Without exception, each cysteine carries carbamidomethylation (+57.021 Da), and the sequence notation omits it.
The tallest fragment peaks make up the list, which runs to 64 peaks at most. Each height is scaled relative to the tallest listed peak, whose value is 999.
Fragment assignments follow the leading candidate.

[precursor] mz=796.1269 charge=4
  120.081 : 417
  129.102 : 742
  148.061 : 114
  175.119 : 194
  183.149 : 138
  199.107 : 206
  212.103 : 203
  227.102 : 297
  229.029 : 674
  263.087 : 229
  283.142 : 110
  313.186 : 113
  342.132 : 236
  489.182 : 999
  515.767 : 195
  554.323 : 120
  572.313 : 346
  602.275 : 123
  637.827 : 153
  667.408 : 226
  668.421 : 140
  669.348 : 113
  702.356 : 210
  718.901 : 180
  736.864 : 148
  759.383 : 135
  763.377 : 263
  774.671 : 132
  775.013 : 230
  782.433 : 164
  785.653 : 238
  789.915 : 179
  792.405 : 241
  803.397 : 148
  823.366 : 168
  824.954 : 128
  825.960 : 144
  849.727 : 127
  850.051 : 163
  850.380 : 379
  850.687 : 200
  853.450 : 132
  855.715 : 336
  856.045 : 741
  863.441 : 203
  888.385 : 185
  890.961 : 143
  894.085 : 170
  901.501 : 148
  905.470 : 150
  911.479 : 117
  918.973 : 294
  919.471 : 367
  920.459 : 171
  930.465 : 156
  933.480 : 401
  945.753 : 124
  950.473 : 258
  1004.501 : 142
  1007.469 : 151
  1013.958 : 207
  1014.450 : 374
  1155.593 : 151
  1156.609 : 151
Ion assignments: 148.06 [y1 +E], 263.09 [y2 +D], 489.18 [y4 +PE], 602.28 [y5 +L], 1155.59 [y10], 763.38 [b6], 933.48 [b8 +GL], 515.77 [b9++ +P], 572.31 [b10++ +I], 637.83 [b11++ +M], 702.36 [b12++ +E], 1013.96 [b17++], 736.86 [b13-H2O++], 313.19 [internal PSK], 342.13 [internal PED], 120.08 [imm. F]
Assignment: KYREAN[Deamidated]GLPIMESNCFDPSKIQLPEDE
Probability correct: 85%
Formula: C137H213N35O48S2
Error: +1.3 ppm
Share of listed intensity explained: 29%
Bonds covered: 11 of 26
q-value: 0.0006
Organism: Homo sapiens
Measured neutral mass: 3180.478 Da

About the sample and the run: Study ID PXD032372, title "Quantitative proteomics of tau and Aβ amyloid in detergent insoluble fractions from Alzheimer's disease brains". The material is from Homo sapiens. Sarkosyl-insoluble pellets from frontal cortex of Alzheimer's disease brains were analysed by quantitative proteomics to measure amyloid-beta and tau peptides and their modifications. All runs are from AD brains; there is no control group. Conditions of this sample: material: frontal cortex; clinical group: Alzheimer's disease. Proteolytic enzyme: Lys-N. MS/MS on Orbitrap Eclipse, fragmentation by HCD.